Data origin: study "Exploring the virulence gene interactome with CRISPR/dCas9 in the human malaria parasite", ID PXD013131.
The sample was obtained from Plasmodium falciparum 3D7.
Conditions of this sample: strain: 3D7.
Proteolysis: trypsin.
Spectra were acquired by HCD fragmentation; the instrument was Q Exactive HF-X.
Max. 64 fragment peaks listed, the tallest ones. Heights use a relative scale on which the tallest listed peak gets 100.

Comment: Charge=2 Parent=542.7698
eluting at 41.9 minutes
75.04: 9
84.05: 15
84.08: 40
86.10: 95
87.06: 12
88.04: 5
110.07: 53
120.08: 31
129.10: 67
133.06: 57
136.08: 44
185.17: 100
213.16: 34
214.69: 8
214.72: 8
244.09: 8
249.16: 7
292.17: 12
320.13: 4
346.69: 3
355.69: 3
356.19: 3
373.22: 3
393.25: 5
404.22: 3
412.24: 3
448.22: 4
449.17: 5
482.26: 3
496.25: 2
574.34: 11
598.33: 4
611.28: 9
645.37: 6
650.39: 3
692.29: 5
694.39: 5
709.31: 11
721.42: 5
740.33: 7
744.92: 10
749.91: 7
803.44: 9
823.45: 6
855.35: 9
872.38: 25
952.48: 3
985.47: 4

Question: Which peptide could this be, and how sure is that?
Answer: VLYKGFDEN
ID confidence: 99%
Alternative assignments: none close

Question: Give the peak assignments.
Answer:
133.06  y1
709.31  y6
872.38  y7
985.47  y8
213.16  b2
952.48  b8
244.09  y2-H2O
692.29  y6-NH3
855.35  y7-NH3
185.17  a2
292.17  YK internal
320.13  GFD internal
448.22  KGFD internal
449.17  GFDE internal
496.25  YKGF internal
84.05  Imm-E-H2O
84.08  Imm-K-NH3
86.10  Imm-L/I
87.06  Imm-N
88.04  Imm-D
120.08  Imm-F
136.08  Imm-Y

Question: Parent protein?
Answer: Phosphoglycerate mutase (PF3D7_1409600, Q8ILZ9), residues 760 to 768.